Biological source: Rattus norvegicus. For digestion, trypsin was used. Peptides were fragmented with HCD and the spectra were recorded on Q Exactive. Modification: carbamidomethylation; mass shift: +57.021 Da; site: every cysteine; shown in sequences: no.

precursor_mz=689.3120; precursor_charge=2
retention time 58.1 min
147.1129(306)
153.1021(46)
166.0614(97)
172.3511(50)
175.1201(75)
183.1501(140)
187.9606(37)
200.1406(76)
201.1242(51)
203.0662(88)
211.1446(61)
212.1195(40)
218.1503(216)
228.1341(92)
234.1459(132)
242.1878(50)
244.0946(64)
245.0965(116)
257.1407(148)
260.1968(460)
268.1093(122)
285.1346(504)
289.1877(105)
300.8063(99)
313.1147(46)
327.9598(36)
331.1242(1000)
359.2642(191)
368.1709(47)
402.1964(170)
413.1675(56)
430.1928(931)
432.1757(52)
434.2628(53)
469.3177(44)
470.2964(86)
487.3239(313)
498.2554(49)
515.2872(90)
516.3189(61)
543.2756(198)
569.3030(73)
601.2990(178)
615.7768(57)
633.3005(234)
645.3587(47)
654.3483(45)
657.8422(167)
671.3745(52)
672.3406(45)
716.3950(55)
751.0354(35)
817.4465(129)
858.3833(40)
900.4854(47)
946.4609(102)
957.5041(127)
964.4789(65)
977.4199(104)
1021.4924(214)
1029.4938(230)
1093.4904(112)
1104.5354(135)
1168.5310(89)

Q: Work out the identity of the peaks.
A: y1 +K 147.1129 | y2 +S 234.1459 | y4 +SL 434.2628 | y6 +GY 654.3483 | y8 +YE 946.4609 | y9 +M(ox) 1093.4904 | y10^2 +H 615.7768 | b2 +FH 285.1346 | b3 +M(ox) 432.1757 | y9-CH4SO 1029.4938 | b3-CH4SO 368.1709 | a2 257.1407

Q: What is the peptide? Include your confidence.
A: FHM(ox)YEGYSLSK
Estimated confidence: 0.99
Likely co-fragmented peptide: LPM(ox)GM(ox)TAENLAAK/2 at m/z 689.84, with b2 211.1446 | y2 218.1503 | y3 289.1877 | y5 516.3189 | y6 645.3587 | y7 716.3950 | y8 817.4465 | y9 964.4789 | y11 1168.5310